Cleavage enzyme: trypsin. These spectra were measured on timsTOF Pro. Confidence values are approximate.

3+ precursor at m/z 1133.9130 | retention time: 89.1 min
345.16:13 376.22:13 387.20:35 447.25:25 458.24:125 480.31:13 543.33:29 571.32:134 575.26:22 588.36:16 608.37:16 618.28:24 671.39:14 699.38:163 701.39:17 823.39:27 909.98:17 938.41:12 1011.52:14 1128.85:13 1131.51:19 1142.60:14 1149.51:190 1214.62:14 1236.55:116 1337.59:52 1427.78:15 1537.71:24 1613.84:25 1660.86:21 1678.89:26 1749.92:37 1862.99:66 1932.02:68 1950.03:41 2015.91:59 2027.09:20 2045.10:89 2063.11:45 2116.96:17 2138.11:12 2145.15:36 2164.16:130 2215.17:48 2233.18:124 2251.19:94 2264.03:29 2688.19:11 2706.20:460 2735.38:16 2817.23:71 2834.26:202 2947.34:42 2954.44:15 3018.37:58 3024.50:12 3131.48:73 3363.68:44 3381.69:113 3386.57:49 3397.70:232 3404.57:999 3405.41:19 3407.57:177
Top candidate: LDSLQRPFSVAITSYALSLTSPGGDSASMAQTK
Match probability: 90%
Modifications: none | Chemical formula: C147H239N39O51S | Theoretical neutral mass: 3398.7028 Da | Error: +4.2 ppm | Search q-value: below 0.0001 | Neutral mass: 3398.717 Da
Annotation:
mz,ion
376.22,y3
447.25,y4
575.26,y12 2+
823.39,y8
938.41,y9
1131.51,y12-H2O
1149.51,y12
1236.55,y13
1337.59,y14
1537.71,y16
1660.86,b15-H2O
1678.89,b15
1749.92,b16
1862.99,b17
1932.02,b18-H2O
1950.03,b18
2045.10,b19-H2O
2063.11,b19
2164.16,b20
2233.18,b21-H2O
2251.19,b21
2735.38,b27
2954.44,y29-NH3
3024.50,b30